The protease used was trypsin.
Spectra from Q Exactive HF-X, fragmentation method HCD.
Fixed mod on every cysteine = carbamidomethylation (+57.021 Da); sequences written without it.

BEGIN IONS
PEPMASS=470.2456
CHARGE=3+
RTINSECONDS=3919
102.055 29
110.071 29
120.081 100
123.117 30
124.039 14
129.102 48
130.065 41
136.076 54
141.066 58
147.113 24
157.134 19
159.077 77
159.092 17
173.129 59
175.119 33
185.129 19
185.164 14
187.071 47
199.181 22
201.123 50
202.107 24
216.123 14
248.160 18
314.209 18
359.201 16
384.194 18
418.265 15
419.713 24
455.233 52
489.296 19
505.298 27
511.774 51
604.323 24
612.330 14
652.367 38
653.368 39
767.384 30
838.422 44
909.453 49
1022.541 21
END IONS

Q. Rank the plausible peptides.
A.
  GESLLAAYDKWR | 99%

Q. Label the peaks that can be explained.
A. 102.06 (Imm-E) | 136.08 (Imm-Y) | 157.13 (internal LA-CO) | 159.08 (a2) | 159.09 (Imm-W) | 173.13 (internal SL-CO) | 175.12 (y1) | 185.13 (internal LA) | 187.07 (b2) | 201.12 (internal SL) | 314.21 (internal SLL) | 384.19 (y5^2) | 419.71 (y6^2) | 455.23 (y7^2) | 489.30 (y3) | 511.77 (y8^2) | 604.32 (y4) | 767.38 (y5) | 838.42 (y6) | 909.45 (y7) | 1022.54 (y8)

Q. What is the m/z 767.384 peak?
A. The annotation at m/z 767.384 is y5, which stands for the last 5 residues (YDKWR), charge 1+.

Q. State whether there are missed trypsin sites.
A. Yes, 1: after K10.

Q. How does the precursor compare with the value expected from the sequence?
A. The deviation from the calculated m/z of 470.2455 is +0.2 ppm.

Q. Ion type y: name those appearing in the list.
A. y1, y3, y4, y5, y6, y7 and y8.